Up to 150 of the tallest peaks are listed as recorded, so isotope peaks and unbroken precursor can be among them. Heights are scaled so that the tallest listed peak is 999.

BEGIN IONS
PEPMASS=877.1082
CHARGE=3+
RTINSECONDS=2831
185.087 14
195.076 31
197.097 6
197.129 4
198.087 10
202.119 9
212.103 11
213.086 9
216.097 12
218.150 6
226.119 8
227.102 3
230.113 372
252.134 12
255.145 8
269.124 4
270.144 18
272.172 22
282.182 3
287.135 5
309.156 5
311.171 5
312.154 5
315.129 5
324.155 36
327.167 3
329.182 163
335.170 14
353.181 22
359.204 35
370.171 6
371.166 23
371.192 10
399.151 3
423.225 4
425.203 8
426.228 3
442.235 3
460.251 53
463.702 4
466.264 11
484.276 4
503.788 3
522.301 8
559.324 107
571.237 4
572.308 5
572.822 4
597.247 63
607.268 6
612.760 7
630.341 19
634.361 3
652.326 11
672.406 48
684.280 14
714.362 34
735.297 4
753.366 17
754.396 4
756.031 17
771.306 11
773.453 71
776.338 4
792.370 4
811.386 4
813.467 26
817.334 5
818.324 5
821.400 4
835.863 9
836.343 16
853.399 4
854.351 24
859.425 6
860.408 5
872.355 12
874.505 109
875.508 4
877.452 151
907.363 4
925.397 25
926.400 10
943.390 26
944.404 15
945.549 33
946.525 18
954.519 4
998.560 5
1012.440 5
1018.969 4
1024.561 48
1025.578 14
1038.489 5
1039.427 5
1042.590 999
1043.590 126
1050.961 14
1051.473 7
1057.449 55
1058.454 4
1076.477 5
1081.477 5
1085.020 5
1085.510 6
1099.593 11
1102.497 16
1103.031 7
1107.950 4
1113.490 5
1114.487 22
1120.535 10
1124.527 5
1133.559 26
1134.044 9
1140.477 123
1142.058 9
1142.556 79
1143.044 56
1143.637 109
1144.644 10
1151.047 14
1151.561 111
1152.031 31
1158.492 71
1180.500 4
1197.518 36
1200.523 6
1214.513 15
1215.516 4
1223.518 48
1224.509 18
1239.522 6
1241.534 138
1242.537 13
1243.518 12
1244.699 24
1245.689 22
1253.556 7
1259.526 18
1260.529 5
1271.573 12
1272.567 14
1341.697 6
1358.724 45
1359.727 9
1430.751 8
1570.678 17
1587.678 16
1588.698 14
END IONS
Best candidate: TQVPPETGDSSTANTTPATTIVTSPR (99%)
Modifications: none
Chemical formula: C109H181N31O44
Calculated mass: 2628.2879 Da
Mass error: +5.7 ppm
Residues the ladder does not order: T1-Q2, P5-E6, T7-T12, P25-R26
Matched peaks: internal-VP 197.129; internal-NT-H2O 198.087; a(2) 202.119; b(2)-H2O 212.103; b(2)-NH3 213.086; internal-NT 216.097; internal-PE 227.102; b(2) 230.113; internal-TPA-H2O 252.134; y(2)-NH3 255.145; internal-TAN-H2O 269.124; internal-TPA 270.144; y(2) 272.172; internal-TAN 287.135; b(3)-H2O 311.171; b(3)-NH3 312.154; internal-PPE 324.155; b(3) 329.182; y(3) 359.204; internal-TTPA 371.192; internal-VPPE 423.225; internal-PPET 425.203; b(4) 426.228; y(4)-H2O 442.235; y(4) 460.251; internal-PATTI 484.276; y(5) 559.324; internal-PPETGD 597.247; b(6) 652.326; y(6) 672.406; y(7) 773.453; y(8) 874.505; y(8) isotope 875.508; y(9) 945.549; y(10) 1042.590; y(10) isotope 1043.590; b(11)-H2O 1081.477; y(23)-H2O++ 1142.058; y(23)-NH3++ 1142.556; y(11) 1143.637; y(11) isotope 1144.644; b(12) 1200.523; y(12) 1244.699; b(13)-H2O 1253.556; b(13) 1271.573; b(13) isotope 1272.567; y(13)-NH3 1341.697; y(13) 1358.724; y(13) isotope 1359.727; b(16)-NH3 1570.678

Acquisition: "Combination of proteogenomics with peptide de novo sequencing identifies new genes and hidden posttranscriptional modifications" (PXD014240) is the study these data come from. Sample origin: Sordaria macrospora. Sample conditions: strain: R19027 (wild type); genotype: wild type; genome: PRJNA391581; material: mycelium; time: 7 days; medium: BMM liquid medium; method: trypsin digestion, pH 8. Cleavage enzyme: trypsin.